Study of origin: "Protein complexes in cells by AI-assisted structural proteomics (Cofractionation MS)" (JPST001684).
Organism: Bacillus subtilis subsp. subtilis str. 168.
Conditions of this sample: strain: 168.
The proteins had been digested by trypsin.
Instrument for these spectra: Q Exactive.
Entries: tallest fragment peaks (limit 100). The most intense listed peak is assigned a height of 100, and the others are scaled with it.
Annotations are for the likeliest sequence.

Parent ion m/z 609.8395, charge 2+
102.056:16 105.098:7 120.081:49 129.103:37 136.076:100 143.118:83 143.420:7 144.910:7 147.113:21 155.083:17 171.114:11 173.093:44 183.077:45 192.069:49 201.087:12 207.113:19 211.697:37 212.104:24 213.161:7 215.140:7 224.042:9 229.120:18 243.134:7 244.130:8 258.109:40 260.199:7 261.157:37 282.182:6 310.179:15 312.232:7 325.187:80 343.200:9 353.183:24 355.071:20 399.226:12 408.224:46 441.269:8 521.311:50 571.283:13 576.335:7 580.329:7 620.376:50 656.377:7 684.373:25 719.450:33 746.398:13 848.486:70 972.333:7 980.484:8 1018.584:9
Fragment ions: 102.056 a1; 120.081 immonium F; 129.103 y1-H2O; 143.118 internal GI-CO; 147.113 y1; 171.114 internal GI; 173.093 a2; 183.077 b2-H2O; 201.087 b2; 213.161 internal VL; 215.140 internal IE-CO; 229.120 internal EV; 243.134 internal IE; 244.130 y2-NH3; 258.109 b3; 261.157 y2; 353.183 b4-H2O; 399.226 internal GIEV; 408.224 y3; 441.269 internal IEVV; 521.311 y4; 620.376 y5; 719.450 y6; 848.486 y7; 1018.584 y9
Top hit: EAGIEVVLFNK - 99%
Modified residues: none | Cleavages seen: 9 of 10 | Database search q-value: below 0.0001 | Taxon: Bacillus subtilis | Precursor neutral mass: 1217.664 Da | Order not shown by the fragments: E1-A2